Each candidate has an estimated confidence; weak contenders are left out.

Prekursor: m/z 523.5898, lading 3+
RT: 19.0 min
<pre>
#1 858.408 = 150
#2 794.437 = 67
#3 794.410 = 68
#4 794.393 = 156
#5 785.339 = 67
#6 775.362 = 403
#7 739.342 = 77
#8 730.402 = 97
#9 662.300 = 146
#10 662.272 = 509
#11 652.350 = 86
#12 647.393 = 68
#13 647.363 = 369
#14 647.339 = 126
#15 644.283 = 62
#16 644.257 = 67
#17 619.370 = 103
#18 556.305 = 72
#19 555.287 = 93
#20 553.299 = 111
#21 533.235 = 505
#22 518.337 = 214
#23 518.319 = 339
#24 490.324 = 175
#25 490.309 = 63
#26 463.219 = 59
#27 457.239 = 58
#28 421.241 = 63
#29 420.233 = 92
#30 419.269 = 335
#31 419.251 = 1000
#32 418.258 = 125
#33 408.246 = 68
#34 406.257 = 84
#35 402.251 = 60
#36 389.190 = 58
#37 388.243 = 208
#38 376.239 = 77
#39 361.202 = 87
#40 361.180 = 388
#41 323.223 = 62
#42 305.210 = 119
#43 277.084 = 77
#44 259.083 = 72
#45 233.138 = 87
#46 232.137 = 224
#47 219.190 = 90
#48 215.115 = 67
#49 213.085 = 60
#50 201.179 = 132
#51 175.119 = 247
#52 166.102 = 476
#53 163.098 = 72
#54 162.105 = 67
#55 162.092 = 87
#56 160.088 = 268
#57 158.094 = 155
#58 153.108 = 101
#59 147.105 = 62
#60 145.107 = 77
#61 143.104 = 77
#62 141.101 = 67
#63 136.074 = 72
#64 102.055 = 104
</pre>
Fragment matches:
m/z 175.119: y1 +R
m/z 232.137: y2 +G
m/z 361.180: y3 +E
m/z 533.235: y5 +GD
m/z 662.272: y6 +E
m/z 775.362: y7 +L
m/z 419.251: b1 +(+304.21)-N
m/z 518.319: b2 +V
m/z 647.363: b3 +E
m/z 794.410: b4 +M(+15.99)
m/z 158.094: y1-NH3
m/z 215.115: y2-NH3
m/z 644.257: y6-H2O
m/z 730.402: b4-CH4SO
m/z 490.324: a2
m/z 619.370: a3
m/z 277.084: internal EM(+15.99)
m/z 102.055: E immonium
m/z 305.210: cleaved tag
Matches: {"(+304.21)-NVEM(+15.99)LEGDEGR": 0.99}
PTMs: an iTRAQ 8-plex tag on the N-terminus and oxidation on M4; Monoisotopic mass: 1567.7455 Da; Precursor error: +1.3 ppm; Share of listed intensity explained: 51%; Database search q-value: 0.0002; Source protein: hexokinase (HK1, A0ABI7Y7U3); Protein positions: 831-841; Protein's organism: Felis catus; Stretches of unproven order: G7-D8

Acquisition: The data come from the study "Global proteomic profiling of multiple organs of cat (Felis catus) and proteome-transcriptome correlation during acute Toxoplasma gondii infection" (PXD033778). This one is from Felis catus. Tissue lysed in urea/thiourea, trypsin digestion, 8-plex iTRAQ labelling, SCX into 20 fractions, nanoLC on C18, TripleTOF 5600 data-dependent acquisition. Recorded for this sample: time: 7 days post-infection. Protein digestion was performed with trypsin. Note that the instrument was TripleTOF 5600.